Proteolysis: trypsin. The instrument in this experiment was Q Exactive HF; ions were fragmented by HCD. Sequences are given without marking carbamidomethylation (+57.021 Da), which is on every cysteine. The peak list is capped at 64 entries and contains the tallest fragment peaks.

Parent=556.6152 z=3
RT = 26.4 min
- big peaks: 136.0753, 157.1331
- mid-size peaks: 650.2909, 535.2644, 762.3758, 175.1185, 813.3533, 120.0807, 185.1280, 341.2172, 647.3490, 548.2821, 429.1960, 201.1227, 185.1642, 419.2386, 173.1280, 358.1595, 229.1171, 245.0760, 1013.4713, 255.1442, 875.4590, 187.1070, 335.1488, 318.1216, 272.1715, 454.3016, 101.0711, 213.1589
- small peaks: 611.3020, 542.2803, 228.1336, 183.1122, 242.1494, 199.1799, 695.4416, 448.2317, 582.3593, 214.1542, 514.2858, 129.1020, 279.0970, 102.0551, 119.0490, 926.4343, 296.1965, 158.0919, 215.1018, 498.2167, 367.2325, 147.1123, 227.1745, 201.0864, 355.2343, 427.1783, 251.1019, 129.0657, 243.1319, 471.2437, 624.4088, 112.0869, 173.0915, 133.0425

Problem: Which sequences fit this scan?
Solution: {"AIEDIISLYDSICR": "very high, 99%"}

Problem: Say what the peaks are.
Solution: 102.0551 = Imm-E, 112.0869 = Imm-R-NH3, 133.0425 = Imm-C(cam), 136.0753 = Imm-Y, 157.1331 = a2, 158.0919 = y1-NH3, 173.1280 = int. IS-CO, 175.1185 = y1, 183.1122 = int. IS-H2O, 185.1280 = b2, 199.1799 = int. II-CO, 201.1227 = int. IS, 227.1745 = int. II, 229.1171 = int. DI, 243.1319 = int. IE, 245.0760 = int. ED, 251.1019 = int. YD-CO, 279.0970 = int. YD, 318.1216 = y2-NH3, 335.1488 = y2, 358.1595 = int. IED, 429.1960 = b4, 448.2317 = y3, 471.2437 = int. IEDI, 514.2858 = a5, 535.2644 = y4, 542.2803 = b5, 650.2909 = y5, 813.3533 = y6, 926.4343 = y7, 1013.4713 = y8